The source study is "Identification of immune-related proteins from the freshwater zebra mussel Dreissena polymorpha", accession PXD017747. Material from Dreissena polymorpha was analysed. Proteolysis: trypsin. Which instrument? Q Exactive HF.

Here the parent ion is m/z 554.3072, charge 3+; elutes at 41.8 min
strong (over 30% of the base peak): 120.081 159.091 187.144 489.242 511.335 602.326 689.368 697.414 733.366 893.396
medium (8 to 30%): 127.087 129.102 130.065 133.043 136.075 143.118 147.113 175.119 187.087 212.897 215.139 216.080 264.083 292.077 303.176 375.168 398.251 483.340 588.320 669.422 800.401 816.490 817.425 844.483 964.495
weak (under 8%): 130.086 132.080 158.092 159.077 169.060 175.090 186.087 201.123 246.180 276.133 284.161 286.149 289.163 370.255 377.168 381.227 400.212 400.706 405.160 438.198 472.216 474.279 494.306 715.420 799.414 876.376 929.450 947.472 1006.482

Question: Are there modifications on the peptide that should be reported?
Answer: Yes, the peptide carries carbamidomethylation on K11.

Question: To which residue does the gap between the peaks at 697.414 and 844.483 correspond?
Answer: Gap of 147.069 observed, consistent with residue mass 147.068 for phenylalanine (F).

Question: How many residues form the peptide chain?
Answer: It has 13 residues.

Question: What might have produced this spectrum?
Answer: RLGAIWFQTNK[+57.0215]NR
ID confidence: 0.90
Lower-ranked matches: none found

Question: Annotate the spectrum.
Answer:
F immonium	120.081
b2-NH3²⁺	127.087
y1-NH3	158.092
W immonium	159.091
y1	175.119
y4-NH3²⁺	286.149
y2	289.163
a4	370.255
b4-NH3	381.227
b4	398.251
y6-H2O²⁺	400.212
y6-NH3²⁺	400.706
y3	474.279
a5	483.340
b5-NH3	494.306
b5	511.335
y4	588.320
a6	669.422
y5	689.368
b6	697.414
y6-H2O	799.414
y6-NH3	800.401
a7	816.490
y6	817.425
b7	844.483
y7-NH3	947.472
y7	964.495

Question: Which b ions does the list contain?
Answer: b4, b5, b6 and b7.